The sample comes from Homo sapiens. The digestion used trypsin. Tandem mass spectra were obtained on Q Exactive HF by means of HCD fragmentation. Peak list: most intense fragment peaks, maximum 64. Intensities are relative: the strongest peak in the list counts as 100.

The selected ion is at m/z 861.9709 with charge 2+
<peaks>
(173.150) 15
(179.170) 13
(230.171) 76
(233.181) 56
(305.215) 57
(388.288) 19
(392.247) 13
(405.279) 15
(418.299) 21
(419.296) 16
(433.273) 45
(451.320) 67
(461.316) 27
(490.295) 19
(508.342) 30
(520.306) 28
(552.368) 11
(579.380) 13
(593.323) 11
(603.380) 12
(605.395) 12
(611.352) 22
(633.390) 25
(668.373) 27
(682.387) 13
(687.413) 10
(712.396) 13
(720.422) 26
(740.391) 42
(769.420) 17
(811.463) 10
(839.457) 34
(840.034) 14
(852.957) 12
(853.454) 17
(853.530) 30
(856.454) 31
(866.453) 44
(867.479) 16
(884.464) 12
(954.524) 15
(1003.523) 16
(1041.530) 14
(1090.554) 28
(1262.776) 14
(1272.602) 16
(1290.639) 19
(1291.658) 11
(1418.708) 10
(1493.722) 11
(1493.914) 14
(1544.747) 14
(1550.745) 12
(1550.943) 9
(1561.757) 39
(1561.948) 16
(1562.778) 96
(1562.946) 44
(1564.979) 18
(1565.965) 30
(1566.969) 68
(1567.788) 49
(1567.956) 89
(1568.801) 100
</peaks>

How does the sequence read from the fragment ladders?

Converting the precursor at m/z 861.9709 (2+) to neutral mass gives 1721.927 Da.

y ladder as read from the C-terminus, with water plus a proton (19.018) as the base:
y1 451.320: +432.302 = K(+304.21)
y2 508.342: +57.022 = G
y3 668.373: +160.031 = C(+57.02)
y4 769.420: +101.047 = T
y5 856.454: +87.034 = S
y6 1003.523: +147.069 = F
y7 1090.554: +87.031 = S
From the final y ion to the full peptide (MH+): 632.38 = an unread stretch

From the N-terminus, the b series, with one proton (1.007) as its origin:
b1 433.273: +432.266 = Q with the terminal +304.21
b2 520.306: +87.033 = S
b3 633.390: +113.084 = L/I
b4 720.422: +87.032 = S
b6 954.524: +234.102 = a gap that could be A + Y, or F + S, or H + P

[TMTpro]-QSLSFSTC[Carbamidomethyl]GK[TMTpro] is the matched peptide, and its calculated mass is 1721.927 Da. These steps cannot tell L from I.

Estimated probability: 99%
Peak annotations: y1+ = 451.32; y2+ = 508.34; y3+ = 668.37; y4+ = 769.42; y5+ = 856.45; y6+ = 1003.52; y7+ = 1090.55; b1+ = 433.27; b2+ = 520.31; b3+ = 633.39; b4+ = 720.42; b6+ = 954.52; y8-H2O++ = 593.32; a1+ = 405.28; a3+ = 605.40; precursor-NH3++ = 853.45; tag ion = 305.22